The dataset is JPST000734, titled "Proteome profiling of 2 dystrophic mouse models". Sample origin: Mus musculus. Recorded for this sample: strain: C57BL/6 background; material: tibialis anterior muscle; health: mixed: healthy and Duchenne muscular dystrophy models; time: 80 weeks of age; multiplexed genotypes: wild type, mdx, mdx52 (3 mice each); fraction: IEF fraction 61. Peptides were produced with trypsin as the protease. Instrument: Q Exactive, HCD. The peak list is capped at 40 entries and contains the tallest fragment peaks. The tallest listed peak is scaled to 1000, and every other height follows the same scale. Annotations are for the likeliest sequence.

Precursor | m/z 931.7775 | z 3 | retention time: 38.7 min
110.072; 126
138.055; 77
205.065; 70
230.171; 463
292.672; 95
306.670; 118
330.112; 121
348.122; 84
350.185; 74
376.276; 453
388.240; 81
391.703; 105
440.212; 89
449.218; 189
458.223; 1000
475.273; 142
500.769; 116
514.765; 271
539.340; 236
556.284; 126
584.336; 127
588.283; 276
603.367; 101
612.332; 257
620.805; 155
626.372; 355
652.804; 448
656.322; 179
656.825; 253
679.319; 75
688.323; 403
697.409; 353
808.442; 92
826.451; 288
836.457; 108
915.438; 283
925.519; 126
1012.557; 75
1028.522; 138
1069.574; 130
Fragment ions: y(1) at 376.276, y(2) at 539.340, y(3) at 626.372, y(4) at 697.409, y(5) at 826.451, y(6) at 925.519, y(7) at 1012.557, y(8) at 1069.574, b(2) at 388.240, b(3) at 475.273, b(4) at 612.332, b(4) 2+ at 306.670, b(5) 2+ at 350.185, b(7) at 915.438, b(7) 2+ at 458.223, b(8) at 1028.522, b(8) 2+ at 514.765, b(9) 2+ at 588.283, b(10) 2+ at 652.804, b(11) 2+ at 688.323, y(5)-H2O at 808.442, b(6)-H2O 2+ at 391.703, b(7)-H2O 2+ at 449.218, b(11)-H2O 2+ at 679.319, a(4) at 584.336, internal M[Oxidation]G at 205.065, internal M[Oxidation]EA-H2O at 330.112, internal M[Oxidation]EA at 348.122, Imm-H at 110.072, whole tag at 230.171
Match: [TMT6plex]-ASSHSTDLM[Oxidation]EAMAM[Oxidation]GSVEASYK[TMT6plex]
Conf.: moderate
Other possibilities: [TMT6plex]-ASSHSTDLM[Oxidation]EAM[Oxidation]AMGSVEASYK[TMT6plex], very weak
Species: Mus musculus; Observed mass: 2792.311 Da